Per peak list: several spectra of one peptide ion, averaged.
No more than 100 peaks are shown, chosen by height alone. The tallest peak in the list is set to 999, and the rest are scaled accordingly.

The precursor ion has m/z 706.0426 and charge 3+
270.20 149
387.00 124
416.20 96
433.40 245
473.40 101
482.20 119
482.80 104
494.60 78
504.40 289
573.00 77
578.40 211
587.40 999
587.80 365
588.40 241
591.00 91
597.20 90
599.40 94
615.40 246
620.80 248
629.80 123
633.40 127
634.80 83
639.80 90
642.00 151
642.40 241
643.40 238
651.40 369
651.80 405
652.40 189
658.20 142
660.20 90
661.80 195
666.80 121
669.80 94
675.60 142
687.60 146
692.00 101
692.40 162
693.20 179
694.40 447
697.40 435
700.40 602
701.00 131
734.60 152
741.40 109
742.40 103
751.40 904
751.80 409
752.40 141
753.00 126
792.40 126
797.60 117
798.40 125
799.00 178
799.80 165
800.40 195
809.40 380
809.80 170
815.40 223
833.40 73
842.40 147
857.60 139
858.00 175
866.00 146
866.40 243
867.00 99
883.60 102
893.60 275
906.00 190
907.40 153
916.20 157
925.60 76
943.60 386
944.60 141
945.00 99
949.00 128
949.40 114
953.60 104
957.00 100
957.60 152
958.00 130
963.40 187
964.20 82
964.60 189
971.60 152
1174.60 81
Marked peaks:
y4	433.40
y5 +A	504.40
y6 +E	633.40
y11++	587.40
y12++ +Q	651.80
y13++ +V	701.00
y14++ +T	751.40
y15++ +D	809.40
y18++ +LVL	971.60
b6	615.40
b9 +TVQ	943.60
b18++	957.00
b3-H2O	270.20
b9-H2O	925.60
b16-H2O++	833.40
b13++ or y13-H2O++	692.00
precursor-H2O+++	700.40
b9 isotope	944.60
Match: SSLVLDTVQPITQTEATQGK
Certainty: 0.99
Close rivals: n/a
Elemental formula: C90H154N24O34
Share of listed intensity explained: 33%

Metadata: Species: Danio rerio. Precursor fragmentation: CID. Fragments were measured at unit resolution, so match them within 0.5 m/z.